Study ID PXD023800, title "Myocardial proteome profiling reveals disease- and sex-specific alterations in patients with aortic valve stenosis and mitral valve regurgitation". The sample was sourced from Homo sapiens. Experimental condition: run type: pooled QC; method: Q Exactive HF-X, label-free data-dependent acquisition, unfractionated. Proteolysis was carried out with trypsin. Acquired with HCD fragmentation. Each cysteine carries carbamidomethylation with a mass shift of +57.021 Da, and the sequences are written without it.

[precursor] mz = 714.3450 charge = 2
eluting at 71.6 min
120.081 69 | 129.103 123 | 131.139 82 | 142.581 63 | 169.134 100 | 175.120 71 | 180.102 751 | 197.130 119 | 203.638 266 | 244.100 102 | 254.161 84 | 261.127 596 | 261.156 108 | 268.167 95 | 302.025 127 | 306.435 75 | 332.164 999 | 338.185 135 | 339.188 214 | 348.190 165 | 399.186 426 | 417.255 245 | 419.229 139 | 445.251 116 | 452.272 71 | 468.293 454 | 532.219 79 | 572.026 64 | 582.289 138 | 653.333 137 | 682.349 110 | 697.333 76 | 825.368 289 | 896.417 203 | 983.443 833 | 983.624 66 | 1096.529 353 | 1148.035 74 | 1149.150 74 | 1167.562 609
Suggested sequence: IM[Oxidation]AISAGDAYASNK
How sure: confident
Chemical formula: C60H98N16O22S | Theoretical neutral mass: 1426.6762 Da | Error: -0.5 ppm | Bonds covered: 10 of 13 | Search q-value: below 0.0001 | Protein match: Plakophilin-2 (PKP2, Q99959) | Location: 822-835 | Protein's organism: Homo sapiens | Measured neutral mass: 1426.675 Da
Fragment ions: 261.16 (y2) | 348.19 (y3) | 419.23 (y4) | 582.29 (y5) | 653.33 (y6) | 825.37 (y8) | 896.42 (y9) | 983.44 (y10) | 1096.53 (y11) | 1167.56 (y12) | 261.13 (b2) | 332.16 (b3) | 445.25 (b4) | 129.10 (y1-H2O) | 197.13 (b2-CH4SO) | 268.17 (b3-CH4SO) | 417.26 (a4) | 682.35 (p-CH4SO++)